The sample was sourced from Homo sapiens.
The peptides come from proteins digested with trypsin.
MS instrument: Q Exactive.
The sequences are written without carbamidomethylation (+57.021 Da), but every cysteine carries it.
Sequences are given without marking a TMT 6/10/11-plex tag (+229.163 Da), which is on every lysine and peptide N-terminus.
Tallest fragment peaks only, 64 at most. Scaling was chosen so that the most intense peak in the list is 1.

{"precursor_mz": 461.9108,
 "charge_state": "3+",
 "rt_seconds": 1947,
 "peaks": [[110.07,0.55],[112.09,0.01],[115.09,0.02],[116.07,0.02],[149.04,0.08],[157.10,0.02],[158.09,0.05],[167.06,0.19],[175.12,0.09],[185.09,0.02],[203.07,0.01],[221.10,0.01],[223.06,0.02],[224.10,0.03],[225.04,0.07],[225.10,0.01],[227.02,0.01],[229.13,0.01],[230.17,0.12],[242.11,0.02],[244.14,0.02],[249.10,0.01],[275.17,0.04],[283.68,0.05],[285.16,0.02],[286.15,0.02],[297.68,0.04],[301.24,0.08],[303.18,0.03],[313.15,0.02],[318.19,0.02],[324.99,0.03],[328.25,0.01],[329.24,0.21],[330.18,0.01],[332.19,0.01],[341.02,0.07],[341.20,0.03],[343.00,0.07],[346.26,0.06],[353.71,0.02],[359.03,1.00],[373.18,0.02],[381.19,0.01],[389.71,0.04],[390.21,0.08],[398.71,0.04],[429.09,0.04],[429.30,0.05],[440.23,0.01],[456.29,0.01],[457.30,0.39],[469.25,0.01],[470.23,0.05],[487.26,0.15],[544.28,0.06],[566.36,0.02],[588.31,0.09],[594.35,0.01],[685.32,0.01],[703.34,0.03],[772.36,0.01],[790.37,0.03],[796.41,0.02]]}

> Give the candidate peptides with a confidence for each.
VQHSDTPSGAR
ID confidence: almost certain, 99%

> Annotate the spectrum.
110.07 = Imm-H; 457.30 = b2; 329.24 = b1; 487.26 = y5; 230.17 = intact tag; 588.31 = y6; 175.12 = y1; 301.24 = a1; 390.21 = y4; 429.30 = a2; 470.23 = y5-NH3; 158.09 = y1-NH3; 389.71 = b5-H2O++; 297.68 = b3++; 398.71 = b5++; 790.37 = y8; 703.34 = y7; 341.20 = b4++; 224.10 = internal-PSG-H2O; 303.18 = y3; 373.18 = y4-NH3; 286.15 = y3-NH3; 242.11 = internal-PSG; 313.15 = internal-PSGA; 566.36 = a3; 244.14 = y5++; 157.10 = internal-PS-CO; 796.41 = b5; 185.09 = internal-PS; 203.07 = internal-SD; 469.25 = y5-H2O; 594.35 = b3; 440.23 = b6-H2O++; 685.32 = y7-H2O; 772.36 = y8-H2O; 332.19 = b4-H2O++; 229.13 = y2-NH3; 225.10 = internal-HS; 112.09 = Imm-R-NH3

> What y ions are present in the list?
y1, y3, y4, y5, y6, y7 and y8.